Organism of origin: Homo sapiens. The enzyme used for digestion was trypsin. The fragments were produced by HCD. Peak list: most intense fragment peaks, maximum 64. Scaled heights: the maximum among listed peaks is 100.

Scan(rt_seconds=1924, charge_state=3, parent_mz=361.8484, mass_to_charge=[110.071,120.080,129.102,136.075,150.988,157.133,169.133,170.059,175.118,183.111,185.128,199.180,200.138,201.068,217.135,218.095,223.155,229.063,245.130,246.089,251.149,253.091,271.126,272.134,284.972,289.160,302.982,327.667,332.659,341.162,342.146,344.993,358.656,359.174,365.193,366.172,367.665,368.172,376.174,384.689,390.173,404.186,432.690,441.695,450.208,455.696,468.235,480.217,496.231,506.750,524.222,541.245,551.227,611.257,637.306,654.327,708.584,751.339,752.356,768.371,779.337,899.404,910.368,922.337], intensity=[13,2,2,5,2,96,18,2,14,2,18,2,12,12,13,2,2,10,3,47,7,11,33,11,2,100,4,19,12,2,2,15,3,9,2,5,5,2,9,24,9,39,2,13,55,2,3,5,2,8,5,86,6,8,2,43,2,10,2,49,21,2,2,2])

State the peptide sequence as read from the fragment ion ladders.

The precursor ion (m/z 361.8484, charge 3+) has a neutral mass of 1082.523 Da.

y series from the C-terminal end, starting value H2O + H+ (19.018):
y1 175.118: +156.100 = R
y2 289.160: +114.042 = N
y3 404.186: +115.026 = a mass that would fit D
y4 541.245: +137.059 = H
y5 654.327: +113.082 = L/I
y6 768.371: +114.044 = N
y7 899.404: +131.033 = M
Final y -> MH+: 184.13 = tentatively A + L/I, order unknown

From these steps alone: {184.13}MNLH{115.026}NR. Any L could be I.

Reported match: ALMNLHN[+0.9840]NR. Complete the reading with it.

184.13: AL, 184.121 by calculation
115.026: N[+0.9840], 115.027 by calculation
Peptide mass: 1082.529 Da (calculated).

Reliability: firm
Peak annotations: 110.07 [Imm-H], 157.13 [a_2], 175.12 [y_1], 185.13 [b_2], 217.14 [internal-LM-CO], 218.10 [internal-MN-CO], 223.16 [internal-LH-CO], 245.13 [internal-LM], 246.09 [internal-MN], 251.15 [internal-LH], 253.09 [internal-HN[+0.9840]], 271.13 [y_4++], 272.13 [y_2-NH3], 289.16 [y_2], 327.67 [y_5++], 359.17 [internal-LMN], 365.19 [internal-NLH], 366.17 [internal-LHN[+0.9840]], 376.17 [y_6-NH3++], 384.69 [y_6++], 404.19 [y_3], 441.70 [y_7-NH3++], 450.21 [y_7++], 480.22 [internal-NLHN[+0.9840]], 496.23 [internal-MNLH], 506.75 [y_8++], 524.22 [y_4-NH3], 541.25 [y_4], 637.31 [y_5-NH3], 654.33 [y_5], 751.34 [y_6-NH3], 768.37 [y_6], 899.40 [y_7]